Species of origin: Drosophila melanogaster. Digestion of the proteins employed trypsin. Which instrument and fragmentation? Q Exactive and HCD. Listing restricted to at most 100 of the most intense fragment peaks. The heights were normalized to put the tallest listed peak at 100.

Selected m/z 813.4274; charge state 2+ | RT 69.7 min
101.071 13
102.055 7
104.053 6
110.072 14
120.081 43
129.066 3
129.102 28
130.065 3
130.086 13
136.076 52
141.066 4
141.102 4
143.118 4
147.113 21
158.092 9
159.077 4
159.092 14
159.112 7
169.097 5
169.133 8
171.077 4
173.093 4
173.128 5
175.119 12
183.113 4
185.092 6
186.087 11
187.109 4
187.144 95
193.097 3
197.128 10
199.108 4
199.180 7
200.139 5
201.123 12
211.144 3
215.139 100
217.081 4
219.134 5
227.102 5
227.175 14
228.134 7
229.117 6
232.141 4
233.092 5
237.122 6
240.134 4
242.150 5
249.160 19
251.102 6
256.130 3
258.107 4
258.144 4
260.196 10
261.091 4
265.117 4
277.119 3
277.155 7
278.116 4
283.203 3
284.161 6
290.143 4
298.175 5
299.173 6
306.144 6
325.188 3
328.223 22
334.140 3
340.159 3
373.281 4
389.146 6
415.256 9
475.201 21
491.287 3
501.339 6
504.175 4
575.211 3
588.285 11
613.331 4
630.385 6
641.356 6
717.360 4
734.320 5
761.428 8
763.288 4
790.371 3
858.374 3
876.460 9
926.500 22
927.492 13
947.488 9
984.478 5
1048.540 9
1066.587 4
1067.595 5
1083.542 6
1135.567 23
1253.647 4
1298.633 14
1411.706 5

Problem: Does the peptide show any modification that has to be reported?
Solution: None.

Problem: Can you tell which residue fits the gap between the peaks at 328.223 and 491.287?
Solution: Gap 163.064: tyrosine (Y), residue mass 163.063.

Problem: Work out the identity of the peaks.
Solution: 147.113 y1 +K | 260.196 y2 +I | 373.281 y3 +I | 501.339 y4 +Q | 630.385 y5 +E | 761.428 y6 +M | 876.460 y7 +D | 947.488 y8 +A | 1048.540 y9 +T | 1135.567 y10 +S | 1298.633 y11 +Y | 1411.706 y12 +L | 215.139 b2 +TL | 328.223 b3 +L | 491.287 b4 +Y | 129.102 y1-H2O | 130.086 y1-NH3 | 197.128 b2-H2O | 187.144 a2 | 173.093 int TA | 199.180 int LL-CO | 227.175 int LL | 233.092 int YS-H2O | 242.150 int QI | 249.160 int LY-CO | 251.102 int YS | 258.107 int EQ | 261.091 int ME | 277.155 int LY | 389.146 int MEQ | 504.175 int DMEQ | 101.071 imm(Q) | 102.055 imm(E) | 104.053 imm(M) | 136.076 imm(Y)

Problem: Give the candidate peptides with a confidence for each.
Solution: TLLYSTADMEQIIK (high, 99%)